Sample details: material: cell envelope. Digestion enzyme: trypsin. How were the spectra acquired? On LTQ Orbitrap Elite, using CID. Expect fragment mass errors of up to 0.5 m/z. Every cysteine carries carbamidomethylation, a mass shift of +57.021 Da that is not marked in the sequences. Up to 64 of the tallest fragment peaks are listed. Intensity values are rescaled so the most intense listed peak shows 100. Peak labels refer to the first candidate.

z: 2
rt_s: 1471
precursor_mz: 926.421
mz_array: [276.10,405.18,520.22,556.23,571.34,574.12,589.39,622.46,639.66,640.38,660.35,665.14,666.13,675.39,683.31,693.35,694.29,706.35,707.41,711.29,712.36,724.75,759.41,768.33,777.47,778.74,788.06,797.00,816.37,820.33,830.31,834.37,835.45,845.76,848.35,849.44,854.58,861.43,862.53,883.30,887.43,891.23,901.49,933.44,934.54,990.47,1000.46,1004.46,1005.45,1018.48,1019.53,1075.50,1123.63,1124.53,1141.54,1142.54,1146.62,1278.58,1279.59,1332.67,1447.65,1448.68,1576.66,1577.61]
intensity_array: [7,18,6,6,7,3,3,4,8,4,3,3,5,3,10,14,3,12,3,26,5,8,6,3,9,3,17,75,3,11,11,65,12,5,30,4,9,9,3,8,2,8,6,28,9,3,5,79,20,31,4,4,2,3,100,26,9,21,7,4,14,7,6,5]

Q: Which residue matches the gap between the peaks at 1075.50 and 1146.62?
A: Gap of 71.12 observed, consistent with residue mass 71.04 for alanine (A).

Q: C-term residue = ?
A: Arginine (R).

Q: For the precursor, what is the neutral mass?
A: 1850.827 Da = 2 × (m/z − 1.00728).

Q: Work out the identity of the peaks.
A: 276.10 y2 +TR | 405.18 y3 +E | 520.22 y4 +D | 706.35 y5 +W | 777.47 y6 +A | 834.37 y7 +G | 933.44 y8 +V | 1004.46 y9 +A | 1141.54 y10 +H | 571.34 y10++ | 1278.58 y11 +H | 639.66 y11++ | 768.33 y14++ +SGL | 797.00 y15++ +G | 854.58 y16++ +D | 574.12 b7 | 711.29 b8 +H | 848.35 b9 +H | 1018.48 b11 +AV | 1075.50 b12 +G | 1146.62 b13 +A | 1332.67 b14 +W | 1447.65 b15 +D | 1576.66 b16 +E | 816.37 y7-H2O | 1123.63 y10-H2O | 1124.53 y10-NH3 | 788.06 y15-H2O++ | 556.23 b7-H2O | 693.35 b8-H2O | 830.31 b9-H2O | 901.49 b10-H2O | 1000.46 b11-H2O | 683.31 a8 | 820.33 a9 | 990.47 a11 | 724.75 y13++ or b15++ | 707.41 y5 isotope | 712.36 b8 isotope | 835.45 y7 isotope | 849.44 b9 isotope | 934.54 y8 isotope | 1005.45 y9 isotope | 1019.53 b11 isotope | 1142.54 y10 isotope | 1279.59 y11 isotope | 1577.61 b16 isotope

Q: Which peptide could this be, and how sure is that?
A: SGDGSGLHHAVGAWDETR
Probability correct: 99%
Also possible: n/a

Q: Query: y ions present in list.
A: y2, y3, y4, y5, y6, y7, y8, y9, y10, y11, y14, y15 and y16.

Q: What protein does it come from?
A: Lipoprotein (MXAN_2710, Q1D8U6, Myxococcus xanthus), residues 162 to 179.

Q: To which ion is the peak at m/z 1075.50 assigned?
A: m/z 1075.50 is assigned as b12, that is, the first 12 residues (SGDGSGLHHAVG), charge 1+.